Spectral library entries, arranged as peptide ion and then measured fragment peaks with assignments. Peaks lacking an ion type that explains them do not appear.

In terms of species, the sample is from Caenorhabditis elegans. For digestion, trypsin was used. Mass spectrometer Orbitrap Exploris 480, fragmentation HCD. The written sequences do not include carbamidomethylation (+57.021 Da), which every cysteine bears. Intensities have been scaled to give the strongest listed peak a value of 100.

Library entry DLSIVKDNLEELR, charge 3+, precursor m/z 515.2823
175.118	5	y(1)
201.122	100	a(2)
228.169	7	internal VK
229.117	14	b(2)
288.201	10	y(2)
298.139	4	b(3)-18
300.191	2	internal SIV
316.150	3	b(3)
417.246	5	y(3)
500.259	3	y(8)-17^2
508.769	20	y(8)^2
546.285	11	y(4)
549.791	3	y(9)-17^2
558.302	17	y(9)^2
614.843	4	y(10)^2
649.349	2	y(11)-18^2
649.853	3	y(11)-17^2
658.359	26	y(11)^2
773.413	7	y(6)
885.460	2	b(8)
888.436	26	y(7)
999.511	2	y(8)-17
1016.530	14	y(8)
1098.565	1	y(9)-17
1115.602	7	y(9)
ID confidence: almost certain